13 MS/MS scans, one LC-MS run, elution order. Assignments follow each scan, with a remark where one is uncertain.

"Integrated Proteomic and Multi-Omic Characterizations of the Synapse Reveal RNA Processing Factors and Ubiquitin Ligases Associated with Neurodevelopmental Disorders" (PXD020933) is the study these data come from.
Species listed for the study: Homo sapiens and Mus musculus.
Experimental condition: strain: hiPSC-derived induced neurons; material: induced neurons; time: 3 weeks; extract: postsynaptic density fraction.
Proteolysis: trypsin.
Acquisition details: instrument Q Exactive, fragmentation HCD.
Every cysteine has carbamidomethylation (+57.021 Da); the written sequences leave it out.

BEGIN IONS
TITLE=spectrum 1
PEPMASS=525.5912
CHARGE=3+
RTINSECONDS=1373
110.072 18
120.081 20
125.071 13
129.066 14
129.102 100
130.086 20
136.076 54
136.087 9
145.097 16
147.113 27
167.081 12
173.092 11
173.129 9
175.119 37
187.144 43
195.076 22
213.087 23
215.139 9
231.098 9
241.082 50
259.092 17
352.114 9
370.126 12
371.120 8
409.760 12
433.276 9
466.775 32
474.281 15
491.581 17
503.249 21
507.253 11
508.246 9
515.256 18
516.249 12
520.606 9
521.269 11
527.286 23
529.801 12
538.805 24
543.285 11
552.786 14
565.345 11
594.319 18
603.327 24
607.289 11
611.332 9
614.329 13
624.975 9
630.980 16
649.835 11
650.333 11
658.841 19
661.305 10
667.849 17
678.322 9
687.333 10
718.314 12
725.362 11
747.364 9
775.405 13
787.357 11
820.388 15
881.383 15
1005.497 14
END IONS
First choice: EEE[Dehydrated]EEEASKVASKK - 0.60; EEEE[Dehydrated]EEASKVASKK - 0.10; EEEEE[Dehydrated]EASKVASKK - 0.10
Peak identities for the first candidate:
ion	m/z
y1-H2O	129.102
y1-NH3	130.086
y1	147.113
a2	231.098
b2-H2O	241.082
b2	259.092
b3-H2O	352.114
b3	370.126
y8²⁺	409.760
y4	433.276
y9²⁺	474.281
y10-H2O²⁺	529.801
y10²⁺	538.805
y11-H2O²⁺	594.319
y11²⁺	603.327
y12-H2O²⁺	649.835
y12-NH3²⁺	650.333
y12²⁺	658.841

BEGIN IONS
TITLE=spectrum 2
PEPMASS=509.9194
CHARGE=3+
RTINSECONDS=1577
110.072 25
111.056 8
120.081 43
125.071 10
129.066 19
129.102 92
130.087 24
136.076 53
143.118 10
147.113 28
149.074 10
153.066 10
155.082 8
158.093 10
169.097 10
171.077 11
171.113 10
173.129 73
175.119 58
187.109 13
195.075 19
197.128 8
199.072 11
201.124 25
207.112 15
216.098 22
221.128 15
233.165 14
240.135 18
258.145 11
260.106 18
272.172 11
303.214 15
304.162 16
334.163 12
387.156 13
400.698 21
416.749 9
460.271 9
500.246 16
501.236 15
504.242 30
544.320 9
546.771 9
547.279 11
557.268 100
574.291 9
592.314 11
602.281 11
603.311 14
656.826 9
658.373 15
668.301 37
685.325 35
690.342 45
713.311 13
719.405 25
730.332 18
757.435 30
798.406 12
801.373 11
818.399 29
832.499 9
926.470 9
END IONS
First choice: TNEKEQLQGLN[Ammonia-loss]DR - 0.70
Peak identities:
ion	m/z
y1-NH3	158.093
y1	175.119
b2-NH3	199.072
b2	216.098
y6-H2O²⁺	334.163
y3	387.156
y4	500.246
prec-NH3³⁺	504.242
y5	557.268
y10²⁺	592.314
b5	602.281
y11²⁺	656.826
y6-NH3	668.301
y6	685.325
b6-NH3	713.311
b6	730.332
y7	798.406
y8	926.470

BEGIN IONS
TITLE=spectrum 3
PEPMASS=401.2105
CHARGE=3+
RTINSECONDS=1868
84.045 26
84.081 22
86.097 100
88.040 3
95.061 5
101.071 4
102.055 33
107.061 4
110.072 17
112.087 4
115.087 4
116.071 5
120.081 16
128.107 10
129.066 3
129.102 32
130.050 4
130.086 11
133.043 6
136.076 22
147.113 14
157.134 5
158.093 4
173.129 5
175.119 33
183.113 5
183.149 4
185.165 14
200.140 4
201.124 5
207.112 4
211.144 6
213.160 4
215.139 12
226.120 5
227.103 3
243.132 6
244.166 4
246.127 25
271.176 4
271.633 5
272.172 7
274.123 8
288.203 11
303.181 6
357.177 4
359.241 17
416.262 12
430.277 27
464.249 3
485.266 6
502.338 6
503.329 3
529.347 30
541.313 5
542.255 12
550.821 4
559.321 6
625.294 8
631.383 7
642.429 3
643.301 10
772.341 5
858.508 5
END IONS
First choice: [Acetyl]-LRDDTEAAIR - 0.85
Modified residues: acetylation on the N-terminus
Theoretical neutral mass: 1200.6099 Da
Peak identities:
ion	m/z
imm E-H2O	84.045
imm L/I	86.097
imm D	88.040
imm E	102.055
imm R-NH3	112.087
a1	128.107
y1-NH3	158.093
y1	175.119
y2-NH3	271.176
b4²⁺	271.633
y2	288.203
y3	359.241
y4	430.277
y5-H2O	541.313
b4	542.255
y5	559.321
b5-H2O	625.294
b5	643.301
b6	772.341

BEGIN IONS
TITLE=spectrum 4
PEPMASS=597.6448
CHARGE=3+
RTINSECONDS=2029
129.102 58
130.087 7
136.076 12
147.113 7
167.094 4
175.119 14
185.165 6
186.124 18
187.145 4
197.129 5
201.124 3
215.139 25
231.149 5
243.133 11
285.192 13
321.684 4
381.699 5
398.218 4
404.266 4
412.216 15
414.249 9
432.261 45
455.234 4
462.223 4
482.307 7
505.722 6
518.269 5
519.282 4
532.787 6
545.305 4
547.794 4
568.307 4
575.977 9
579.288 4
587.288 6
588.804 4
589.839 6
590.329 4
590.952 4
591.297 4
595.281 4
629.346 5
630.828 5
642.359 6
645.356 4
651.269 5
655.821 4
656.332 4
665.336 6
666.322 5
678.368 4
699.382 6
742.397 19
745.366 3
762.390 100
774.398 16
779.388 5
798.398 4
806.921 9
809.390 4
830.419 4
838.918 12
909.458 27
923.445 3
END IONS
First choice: LEEELRQLKEEM[Oxidation]AR at M+1 - 0.70
Peak identities:
ion	m/z
y1	175.119
a2	215.139
b2	243.133
prec-CH4SO³⁺	575.977
y9²⁺	588.804
prec-H2O³⁺	591.297
y10²⁺	645.356
y5	651.269
y12-CH4SO²⁺	742.397
y12²⁺	774.398
y13-CH4SO²⁺	806.921
y13-NH3²⁺	830.419
y13²⁺	838.918

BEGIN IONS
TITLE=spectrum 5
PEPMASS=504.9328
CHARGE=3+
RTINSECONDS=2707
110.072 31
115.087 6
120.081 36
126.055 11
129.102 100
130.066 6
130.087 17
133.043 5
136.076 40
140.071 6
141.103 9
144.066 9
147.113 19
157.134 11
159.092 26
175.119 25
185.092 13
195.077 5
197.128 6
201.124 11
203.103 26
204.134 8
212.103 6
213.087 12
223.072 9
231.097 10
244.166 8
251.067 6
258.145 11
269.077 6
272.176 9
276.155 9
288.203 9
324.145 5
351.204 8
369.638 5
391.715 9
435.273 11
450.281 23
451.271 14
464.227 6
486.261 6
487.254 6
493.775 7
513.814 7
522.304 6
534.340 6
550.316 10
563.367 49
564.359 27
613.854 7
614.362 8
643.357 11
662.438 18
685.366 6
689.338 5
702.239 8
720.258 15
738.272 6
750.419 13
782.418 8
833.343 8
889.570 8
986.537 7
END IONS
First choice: [Acetyl]-EDAEHNLVLFRK - 0.80
Peak identities:
ion	m/z
imm H	110.072
imm F	120.081
y1-H2O	129.102
y1-NH3	130.087
a1	144.066
y1	147.113
b2-H2O	269.077
b6²⁺	369.638
y3	450.281
y8²⁺	513.814
y4	563.367
y10²⁺	613.854
y5	662.438
b6-H2O	720.258
b6	738.272
b7-H2O	833.343
y7	889.570

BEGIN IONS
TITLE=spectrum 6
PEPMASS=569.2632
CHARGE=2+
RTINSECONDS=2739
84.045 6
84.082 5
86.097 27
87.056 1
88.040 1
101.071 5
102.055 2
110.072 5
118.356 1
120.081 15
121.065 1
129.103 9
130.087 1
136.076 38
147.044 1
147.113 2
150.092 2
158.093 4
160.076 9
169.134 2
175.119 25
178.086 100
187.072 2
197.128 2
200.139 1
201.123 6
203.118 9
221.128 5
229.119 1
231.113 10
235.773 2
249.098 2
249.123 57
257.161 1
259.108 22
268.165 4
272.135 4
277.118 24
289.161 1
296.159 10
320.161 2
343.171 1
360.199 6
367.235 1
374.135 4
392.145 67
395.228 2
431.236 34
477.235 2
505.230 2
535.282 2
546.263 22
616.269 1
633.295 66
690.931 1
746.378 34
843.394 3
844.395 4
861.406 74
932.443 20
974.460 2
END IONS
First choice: [Acetyl]-YADLSDAANR - 0.80
Peak identities:
ion	m/z
imm L/I	86.097
imm N	87.056
imm D	88.040
imm Y	136.076
y1-NH3	158.093
y1	175.119
a1	178.086
internal AD	187.072
internal LS	201.123
internal DL	229.119
a2	249.123
b2-H2O	259.108
y2-NH3	272.135
b2	277.118
y2	289.161
y3-NH3	343.171
y3	360.199
b3-H2O	374.135
b3	392.145
y4	431.236
a4	477.235
b4	505.230
y5	546.263
y6-NH3	616.269
y6	633.295
y7	746.378
y8-H2O	843.394
y8	861.406
y9	932.443

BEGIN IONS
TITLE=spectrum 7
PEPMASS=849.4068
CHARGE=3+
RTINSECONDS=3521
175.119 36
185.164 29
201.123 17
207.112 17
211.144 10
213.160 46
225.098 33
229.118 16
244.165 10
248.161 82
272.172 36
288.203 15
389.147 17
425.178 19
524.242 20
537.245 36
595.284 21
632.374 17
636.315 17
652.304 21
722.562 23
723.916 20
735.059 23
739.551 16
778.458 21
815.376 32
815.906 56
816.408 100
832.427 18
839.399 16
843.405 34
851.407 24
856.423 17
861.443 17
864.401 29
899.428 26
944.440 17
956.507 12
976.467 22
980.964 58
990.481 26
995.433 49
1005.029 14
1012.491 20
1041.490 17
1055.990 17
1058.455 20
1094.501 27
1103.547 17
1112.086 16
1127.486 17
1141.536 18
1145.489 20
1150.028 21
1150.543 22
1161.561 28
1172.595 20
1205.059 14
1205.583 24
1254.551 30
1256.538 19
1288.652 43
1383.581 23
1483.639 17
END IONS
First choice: HSAEVAGYQDSIGQLENDLRN[Deamidated]TK - 0.98
Modified residues: deamidation on N21
Theoretical neutral mass: 2545.2045 Da
Peak identities:
ion	m/z
b2	225.098
y2	248.161
b4	425.178
b5	524.242
b6	595.284
y5	632.374
y11-NH3²⁺	636.315
b7	652.304
b8	815.376
y7	861.443
y17²⁺	976.467
y8	990.481
b10	1058.455
b11-H2O	1127.486
b21-NH3²⁺	1141.536
b11	1145.489
b21²⁺	1150.028
y21²⁺	1161.561
y11	1288.652

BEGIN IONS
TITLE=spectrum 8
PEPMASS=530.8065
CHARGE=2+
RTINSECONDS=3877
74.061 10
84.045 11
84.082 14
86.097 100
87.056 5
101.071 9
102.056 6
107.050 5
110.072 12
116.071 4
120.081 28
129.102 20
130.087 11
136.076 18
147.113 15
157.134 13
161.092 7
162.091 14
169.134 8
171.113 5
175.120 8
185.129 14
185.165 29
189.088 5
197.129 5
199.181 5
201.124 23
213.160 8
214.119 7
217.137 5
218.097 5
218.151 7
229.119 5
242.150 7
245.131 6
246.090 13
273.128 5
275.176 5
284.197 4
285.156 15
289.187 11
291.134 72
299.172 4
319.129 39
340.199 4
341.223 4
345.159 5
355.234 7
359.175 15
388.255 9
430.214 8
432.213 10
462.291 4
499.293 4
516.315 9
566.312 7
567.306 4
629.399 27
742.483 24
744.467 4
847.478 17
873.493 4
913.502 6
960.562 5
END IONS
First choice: [Delta:H(2)C(2)]-EYIIQVAAK - 0.90
Modified residues: an acetaldehyde adduct on the N-terminus
Theoretical neutral mass: 1059.5964 Da
Peak identities:
ion	m/z
imm E-H2O	84.045
imm K-NH3	84.082
imm L/I	86.097
imm Q	101.071
imm E	102.056
y1-H2O	129.102
y1-NH3	130.087
imm Y	136.076
y1	147.113
internal VA	171.113
y2-NH3	201.124
y2	218.151
internal IQ	242.150
y3	289.187
a2	291.134
internal QVA	299.172
b2	319.129
internal IIQ	355.234
y4	388.255
b3	432.213
y5-NH3	499.293
y5	516.315
y6	629.399
y7	742.483

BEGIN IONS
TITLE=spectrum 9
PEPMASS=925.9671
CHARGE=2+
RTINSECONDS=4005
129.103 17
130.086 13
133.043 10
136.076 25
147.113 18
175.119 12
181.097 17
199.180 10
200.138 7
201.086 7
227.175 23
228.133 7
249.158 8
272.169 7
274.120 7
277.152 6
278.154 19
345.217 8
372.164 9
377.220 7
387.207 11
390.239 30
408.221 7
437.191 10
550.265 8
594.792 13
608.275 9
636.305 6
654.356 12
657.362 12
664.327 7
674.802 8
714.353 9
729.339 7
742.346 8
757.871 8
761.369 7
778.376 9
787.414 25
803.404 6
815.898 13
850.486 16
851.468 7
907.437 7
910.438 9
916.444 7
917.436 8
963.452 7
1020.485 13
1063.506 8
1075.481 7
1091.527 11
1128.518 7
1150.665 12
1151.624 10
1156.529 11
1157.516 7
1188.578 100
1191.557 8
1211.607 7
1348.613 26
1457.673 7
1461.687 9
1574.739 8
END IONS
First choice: LLYLCPAGGGAAVQW[Dioxidation]SR - 0.85
Modified residues: dioxidation on W15
Theoretical neutral mass: 1849.9145 Da
Peak identities:
ion	m/z
imm C(cam)	133.043
imm Y	136.076
y1	175.119
a2	199.180
internal VQ-CO	200.138
b2	227.175
internal VQ	228.133
internal LY-CO	249.158
internal LC	274.120
internal LY	277.152
b3	390.239
internal LYLC	550.265
y12²⁺	594.792
y4	608.275
y13²⁺	674.802
y6-NH3	761.369
y6	778.376
prec-NH3²⁺	917.436
y9	963.452
y10	1020.485
y11	1091.527
y12	1188.578
y13	1348.613
y14	1461.687

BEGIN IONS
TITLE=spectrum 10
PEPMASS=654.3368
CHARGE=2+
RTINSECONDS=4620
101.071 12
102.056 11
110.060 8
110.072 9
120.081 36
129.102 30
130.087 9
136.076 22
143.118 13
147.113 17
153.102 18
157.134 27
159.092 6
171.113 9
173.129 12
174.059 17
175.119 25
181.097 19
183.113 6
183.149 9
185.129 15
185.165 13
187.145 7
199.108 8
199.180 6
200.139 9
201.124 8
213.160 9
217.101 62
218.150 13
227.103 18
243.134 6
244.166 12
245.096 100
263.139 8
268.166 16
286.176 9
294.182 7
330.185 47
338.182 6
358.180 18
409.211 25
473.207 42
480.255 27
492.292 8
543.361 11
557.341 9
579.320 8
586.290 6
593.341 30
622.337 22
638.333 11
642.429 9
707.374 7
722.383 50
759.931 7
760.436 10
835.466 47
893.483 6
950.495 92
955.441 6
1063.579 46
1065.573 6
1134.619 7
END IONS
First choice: [Delta:H(2)C(2)]-M[Oxidation]ALDIEIAAYR - 0.90
Modified residues: an acetaldehyde adduct on the N-terminus and oxidation on M1
Theoretical neutral mass: 1306.6591 Da
Peak identities:
ion	m/z
imm E	102.056
imm Y	136.076
internal AL-CO	157.134
b1	174.059
y1	175.119
b2-CH4SO	181.097
internal AL	185.129
a2	217.101
internal IE	243.134
b2	245.096
b3-CH4SO	294.182
a3	330.185
y2	338.182
b3	358.180
b4-CH4SO	409.211
b4	473.207
y4	480.255
b5	586.290
y5	593.341
prec-CH4SO²⁺	622.337
y6	722.383
y7	835.466
y8	950.495
y9	1063.579
y10	1134.619

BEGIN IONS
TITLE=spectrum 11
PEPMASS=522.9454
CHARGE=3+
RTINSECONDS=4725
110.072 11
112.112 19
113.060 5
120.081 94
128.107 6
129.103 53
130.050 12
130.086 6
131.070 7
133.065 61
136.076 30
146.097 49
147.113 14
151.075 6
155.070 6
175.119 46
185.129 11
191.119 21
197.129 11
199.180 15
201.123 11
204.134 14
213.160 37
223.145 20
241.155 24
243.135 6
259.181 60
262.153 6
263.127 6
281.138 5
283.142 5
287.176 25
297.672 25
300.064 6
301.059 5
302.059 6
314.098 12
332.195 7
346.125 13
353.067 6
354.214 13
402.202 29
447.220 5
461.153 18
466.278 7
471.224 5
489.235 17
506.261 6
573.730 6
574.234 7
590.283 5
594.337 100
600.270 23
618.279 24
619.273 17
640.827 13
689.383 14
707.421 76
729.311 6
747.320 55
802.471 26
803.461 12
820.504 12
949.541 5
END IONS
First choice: [Delta:H(2)C(2)]-IFDSEEILAGYKR - 0.90
Modified residues: an acetaldehyde adduct on the N-terminus
Theoretical neutral mass: 1565.8090 Da
Peak identities:
ion	m/z
a1	112.112
imm F	120.081
imm Y	136.076
y1	175.119
internal LA	185.129
internal EI	243.135
a2	259.181
y4²⁺	262.153
b2	287.176
y5²⁺	297.672
internal SEE	346.125
y6²⁺	354.214
b3	402.202
internal DSEE	461.153
y3	466.278
b4-H2O	471.224
b4	489.235
a5	590.283
y5	594.337
b5-H2O	600.270
b5	618.279
y11²⁺	640.827
y6	707.421
b6-H2O	729.311
b6	747.320
y7	820.504
y8	949.541

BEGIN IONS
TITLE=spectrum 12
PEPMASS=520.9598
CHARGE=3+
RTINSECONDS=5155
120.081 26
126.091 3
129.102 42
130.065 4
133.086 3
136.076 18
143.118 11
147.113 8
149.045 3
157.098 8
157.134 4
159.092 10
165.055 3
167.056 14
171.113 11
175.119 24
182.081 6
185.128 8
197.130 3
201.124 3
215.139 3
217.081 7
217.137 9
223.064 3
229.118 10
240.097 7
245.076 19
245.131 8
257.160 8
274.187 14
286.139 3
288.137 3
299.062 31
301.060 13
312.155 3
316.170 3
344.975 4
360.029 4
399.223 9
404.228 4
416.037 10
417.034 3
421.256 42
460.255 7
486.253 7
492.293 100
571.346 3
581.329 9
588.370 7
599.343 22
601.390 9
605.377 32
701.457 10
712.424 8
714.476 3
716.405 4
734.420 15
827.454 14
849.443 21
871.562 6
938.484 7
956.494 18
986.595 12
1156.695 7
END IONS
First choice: [Acetyl]-KVESLLDELAFVR - 0.70
Peak identities:
ion	m/z
imm F	120.081
a1	143.118
internal LA-CO	157.134
b1	171.113
y1	175.119
internal LA	185.128
internal SL	201.124
internal ES	217.081
internal VE	229.118
internal DE	245.076
y2-NH3	257.160
y2	274.187
b3	399.223
y3-NH3	404.228
y3	421.256
b4	486.253
y4	492.293
a5	571.346
b5-H2O	581.329
b5	599.343
y5	605.377
b6	712.424
y6-H2O	716.405
y6	734.420
b7	827.454
y7	849.443
b8-H2O	938.484
b8	956.494

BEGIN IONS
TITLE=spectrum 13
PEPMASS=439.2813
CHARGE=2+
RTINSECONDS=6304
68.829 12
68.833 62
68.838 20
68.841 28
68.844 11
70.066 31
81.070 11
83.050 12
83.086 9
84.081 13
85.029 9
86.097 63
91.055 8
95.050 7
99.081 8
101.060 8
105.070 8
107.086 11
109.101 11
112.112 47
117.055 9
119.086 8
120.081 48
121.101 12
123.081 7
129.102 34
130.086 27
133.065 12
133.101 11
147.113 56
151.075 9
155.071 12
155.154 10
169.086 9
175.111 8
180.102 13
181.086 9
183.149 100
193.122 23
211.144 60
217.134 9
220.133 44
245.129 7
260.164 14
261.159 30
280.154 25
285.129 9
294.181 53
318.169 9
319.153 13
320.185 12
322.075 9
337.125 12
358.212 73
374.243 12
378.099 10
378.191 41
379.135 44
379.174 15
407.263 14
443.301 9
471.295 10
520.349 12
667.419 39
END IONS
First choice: [Delta:H(2)C(2)]-LAFLLFK - 0.45; [Delta:H(2)C(2)]-IAFLLFK - 0.45
Peak identities for the first candidate:
ion	m/z
imm K-NH3	84.081
imm L/I	86.097
a1	112.112
imm F	120.081
y1-H2O	129.102
y1-NH3	130.086
y1	147.113
a2	183.149
b2	211.144
internal FL	261.159
y2	294.181
b3	358.212
internal FLL	374.243
y3	407.263
a4	443.301
b4	471.295
y4	520.349
y5	667.419